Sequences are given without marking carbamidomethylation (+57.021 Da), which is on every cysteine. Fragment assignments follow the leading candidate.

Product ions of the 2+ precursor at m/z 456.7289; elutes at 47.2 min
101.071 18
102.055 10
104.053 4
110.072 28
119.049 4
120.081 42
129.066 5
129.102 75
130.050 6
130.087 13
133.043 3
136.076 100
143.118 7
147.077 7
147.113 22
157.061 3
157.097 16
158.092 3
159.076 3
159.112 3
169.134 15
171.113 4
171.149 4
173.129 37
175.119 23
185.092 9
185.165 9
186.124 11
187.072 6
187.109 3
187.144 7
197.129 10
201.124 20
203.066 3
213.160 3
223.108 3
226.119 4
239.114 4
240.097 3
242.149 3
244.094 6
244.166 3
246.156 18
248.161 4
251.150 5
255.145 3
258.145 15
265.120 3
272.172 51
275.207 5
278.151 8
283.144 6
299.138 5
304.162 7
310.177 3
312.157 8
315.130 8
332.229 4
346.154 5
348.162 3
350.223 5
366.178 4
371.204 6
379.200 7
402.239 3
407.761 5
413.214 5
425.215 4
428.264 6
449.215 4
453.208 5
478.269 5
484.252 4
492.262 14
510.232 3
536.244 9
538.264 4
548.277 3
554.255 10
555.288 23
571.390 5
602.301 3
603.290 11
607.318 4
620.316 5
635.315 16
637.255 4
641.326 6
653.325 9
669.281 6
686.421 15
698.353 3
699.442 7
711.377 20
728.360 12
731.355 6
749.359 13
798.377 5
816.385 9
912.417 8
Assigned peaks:
- y_1, 147.113
- y_2, 278.151
- y_3, 379.200
- y_4, 478.269
- y_5, 641.326
- y_6, 728.360
- y_7 2+, 413.214
- b_2, 185.092
- b_6, 635.315
- y_1-H2O, 129.102
- y_1-NH3, 130.087
- a_2, 157.097
- imm M, 104.053
- imm Y, 136.076
Rank 1: SPSYVTMK
Confidence: very strong
Next best: none found
PTMs: none | Formula: C40H65N9O13S | Matched intensity: 29% | Precursor neutral mass: 911.443 Da | Stretches of unproven order: none

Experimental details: Organism: Dreissena rostriformis bugensis. Experimental condition: material: digestive gland. Digestion: trypsin. The instrument used was Q Exactive HF-X.